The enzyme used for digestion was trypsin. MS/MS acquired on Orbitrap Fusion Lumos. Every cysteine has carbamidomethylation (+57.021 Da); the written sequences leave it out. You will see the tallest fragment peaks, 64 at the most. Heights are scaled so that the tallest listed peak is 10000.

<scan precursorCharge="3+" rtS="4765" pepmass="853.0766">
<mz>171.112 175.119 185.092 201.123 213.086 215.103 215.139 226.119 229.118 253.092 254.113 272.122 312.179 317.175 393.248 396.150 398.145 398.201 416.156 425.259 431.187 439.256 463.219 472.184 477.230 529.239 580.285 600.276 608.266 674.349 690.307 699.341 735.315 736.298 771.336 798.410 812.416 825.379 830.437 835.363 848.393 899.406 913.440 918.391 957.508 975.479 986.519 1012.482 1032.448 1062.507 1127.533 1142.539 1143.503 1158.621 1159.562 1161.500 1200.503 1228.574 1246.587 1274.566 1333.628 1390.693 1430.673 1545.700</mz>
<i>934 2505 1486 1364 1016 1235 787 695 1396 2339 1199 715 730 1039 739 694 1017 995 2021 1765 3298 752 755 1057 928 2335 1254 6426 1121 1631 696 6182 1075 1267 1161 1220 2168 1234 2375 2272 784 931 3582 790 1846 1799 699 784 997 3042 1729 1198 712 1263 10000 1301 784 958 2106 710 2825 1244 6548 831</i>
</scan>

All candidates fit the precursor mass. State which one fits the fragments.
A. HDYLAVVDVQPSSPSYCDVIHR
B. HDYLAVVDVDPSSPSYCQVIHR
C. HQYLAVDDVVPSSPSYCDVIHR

It's B: HDYLAVVDVDPSSPSYCQVIHR.

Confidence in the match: very high
Fragment ions: 171.112 is int AV, 175.119 is y1, 185.092 is int PS, 213.086 is int DP, 215.103 is int VD, 253.092 is b2, 254.113 is int PSS-H2O, 272.122 is int PSS, 312.179 is y2, 398.145 is b3-H2O, 398.201 is y6-NH3++, 416.156 is b3, 425.259 is y3, 463.219 is int DYLA, 529.239 is b4, 580.285 is y9++, 600.276 is b5, 699.341 is b6, 735.315 is int PSYCQV, 798.410 is b7, 812.416 is y6, 913.440 is b8, 975.479 is y7, 1062.507 is y8, 1127.533 is b10, 1142.539 is y9-NH3, 1159.562 is y9, 1228.574 is y10-H2O, 1246.587 is y10, 1333.628 is y11, 1430.673 is y12, 1545.700 is y13